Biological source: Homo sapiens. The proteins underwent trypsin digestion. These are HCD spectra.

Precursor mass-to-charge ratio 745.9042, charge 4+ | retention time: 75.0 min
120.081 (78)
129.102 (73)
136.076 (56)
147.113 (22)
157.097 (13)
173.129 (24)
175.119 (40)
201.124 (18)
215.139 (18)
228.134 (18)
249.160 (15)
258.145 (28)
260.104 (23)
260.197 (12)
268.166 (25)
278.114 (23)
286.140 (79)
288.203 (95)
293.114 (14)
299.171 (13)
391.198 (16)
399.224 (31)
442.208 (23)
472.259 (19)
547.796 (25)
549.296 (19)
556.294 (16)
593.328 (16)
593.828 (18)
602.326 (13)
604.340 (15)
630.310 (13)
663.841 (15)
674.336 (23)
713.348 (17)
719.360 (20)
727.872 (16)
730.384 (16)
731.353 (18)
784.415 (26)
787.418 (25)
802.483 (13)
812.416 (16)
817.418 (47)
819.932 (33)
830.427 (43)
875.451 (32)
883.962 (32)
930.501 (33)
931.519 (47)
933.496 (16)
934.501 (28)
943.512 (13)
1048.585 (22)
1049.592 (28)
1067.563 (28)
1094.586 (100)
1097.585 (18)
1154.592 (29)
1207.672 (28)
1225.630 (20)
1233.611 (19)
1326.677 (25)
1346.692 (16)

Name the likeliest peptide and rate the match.
1. (carb)-LSKEETVLATVQALQTASHLSQQADLR	0.99

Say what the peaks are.
129.10 = a1, 157.10 = b1, 173.13 = int. TV-CO, 175.12 = y1, 201.12 = int. TV, 228.13 = int. VQ, 258.15 = int. KE, 288.20 = y2, 299.17 = int. VQA, 472.26 = b8++, 549.30 = b10-H2O++, 602.33 = y5, 630.31 = b5, 663.84 = y12++, 713.35 = b6-H2O, 719.36 = y13-NH3++, 727.87 = y13++, 730.38 = y6, 731.35 = b6, 784.42 = y14++, 812.42 = b7-H2O, 817.42 = y7, 819.93 = y15++, 830.43 = b7, 875.45 = y16-NH3++, 883.96 = y16++, 930.50 = y8, 933.50 = y17++, 943.51 = b8, 1067.56 = y9, 1097.59 = b10-H2O, 1154.59 = y10, 1225.63 = y11, 1326.68 = y12

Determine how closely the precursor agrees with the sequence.
The deviation from the calculated m/z of 745.8979 is +8.4 ppm.

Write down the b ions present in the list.
b1, b5, b6, b7 and b8.

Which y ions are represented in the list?
y1, y2, y5, y6, y7, y8, y9, y10, y11, y12, y13, y14, y15, y16 and y17.